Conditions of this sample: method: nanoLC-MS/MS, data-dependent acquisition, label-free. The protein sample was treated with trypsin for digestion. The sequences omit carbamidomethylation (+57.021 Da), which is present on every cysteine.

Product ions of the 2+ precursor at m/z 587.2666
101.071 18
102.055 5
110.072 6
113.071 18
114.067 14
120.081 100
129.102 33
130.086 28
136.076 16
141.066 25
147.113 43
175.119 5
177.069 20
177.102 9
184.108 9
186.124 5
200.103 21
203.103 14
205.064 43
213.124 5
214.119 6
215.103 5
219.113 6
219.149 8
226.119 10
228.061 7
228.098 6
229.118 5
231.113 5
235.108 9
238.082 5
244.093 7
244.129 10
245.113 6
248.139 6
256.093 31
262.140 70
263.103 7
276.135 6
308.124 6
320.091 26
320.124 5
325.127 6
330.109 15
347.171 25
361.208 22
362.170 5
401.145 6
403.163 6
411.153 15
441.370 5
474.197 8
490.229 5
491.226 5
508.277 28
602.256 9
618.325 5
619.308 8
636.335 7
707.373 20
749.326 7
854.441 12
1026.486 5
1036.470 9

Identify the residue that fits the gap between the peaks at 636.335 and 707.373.
Delta = 71.038; match: alanine (A) (residue mass 71.037).

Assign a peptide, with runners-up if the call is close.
{"M[Oxidation]GDFAQFVDK": "99%"}

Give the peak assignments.
ion	m/z
imm(Q)	101.071
imm(F)	120.081
y1-H2O	129.102
y1-NH3	130.086
b2-CH4SO	141.066
y1	147.113
a2	177.069
int. AQ	200.103
b2	205.064
int. VD	215.103
int. FA	219.113
int. DF-CO	235.108
y2-H2O	244.129
y2-NH3	245.113
int. QF-CO	248.139
b3-CH4SO	256.093
y2	262.140
int. DF	263.103
int. QF	276.135
b3	320.091
int. GDF	320.124
int. FAQ	347.171
y3	361.208
int. FVD	362.170
b4-CH4SO	403.163
b5-CH4SO	474.197
int. QFVD	490.229
y4	508.277
b6-CH4SO	602.256
y5-H2O	618.325
y5-NH3	619.308
y5	636.335
y6	707.373
b7-CH4SO	749.326
y7	854.441
y9	1026.486

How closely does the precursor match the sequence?
The deviation from the calculated m/z of 587.2659 is +1.2 ppm.

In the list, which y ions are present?
y1, y2, y3, y4, y5, y6, y7 and y9.